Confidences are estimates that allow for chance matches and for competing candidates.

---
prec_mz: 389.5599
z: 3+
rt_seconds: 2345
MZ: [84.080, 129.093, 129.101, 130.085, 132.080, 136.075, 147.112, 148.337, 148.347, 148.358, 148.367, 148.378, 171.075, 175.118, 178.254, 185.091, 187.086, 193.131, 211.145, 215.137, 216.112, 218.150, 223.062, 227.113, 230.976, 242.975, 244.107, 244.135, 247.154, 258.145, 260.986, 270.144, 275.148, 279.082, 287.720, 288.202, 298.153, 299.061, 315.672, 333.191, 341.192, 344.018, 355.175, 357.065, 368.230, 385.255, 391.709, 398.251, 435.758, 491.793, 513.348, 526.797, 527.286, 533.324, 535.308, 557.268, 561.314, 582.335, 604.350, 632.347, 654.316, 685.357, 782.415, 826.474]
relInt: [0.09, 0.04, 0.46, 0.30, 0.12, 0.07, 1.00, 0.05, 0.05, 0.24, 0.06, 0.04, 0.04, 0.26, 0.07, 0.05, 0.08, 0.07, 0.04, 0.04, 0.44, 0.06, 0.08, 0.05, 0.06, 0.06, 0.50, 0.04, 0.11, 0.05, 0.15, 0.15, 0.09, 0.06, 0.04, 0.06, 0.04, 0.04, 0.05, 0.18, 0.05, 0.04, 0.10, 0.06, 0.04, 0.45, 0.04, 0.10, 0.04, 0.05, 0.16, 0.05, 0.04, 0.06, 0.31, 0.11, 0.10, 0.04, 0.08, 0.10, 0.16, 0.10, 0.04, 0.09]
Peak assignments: 175.118 y1 +R, 288.202 y2 +L, 385.255 y3 +P, 193.131 y3++, 513.348 y4 +K, 826.474 y7 +PTD, 491.793 y8++ +R, 535.308 y9++ +S, 185.091 b2 +PS, 341.192 b3 +R, 654.316 b6 +PTD, 782.415 b7 +K, 391.709 b7++, 368.230 y3-NH3, 526.797 y9-NH3++, 84.080 imm(K-NH3)
Peptide call: PSRPTDKPLR [firm]
Modified residues: none; Precursor error: +1.0 ppm; Bond coverage: 7 of 9; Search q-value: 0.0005; Peptide ends: one end was not made by the enzyme; Residues whose order the peaks leave open: P4-D6

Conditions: Recorded for this sample: organism: Saccharomyces cerevisiae. enzyme=trypsin. Fragmentation was done with HCD.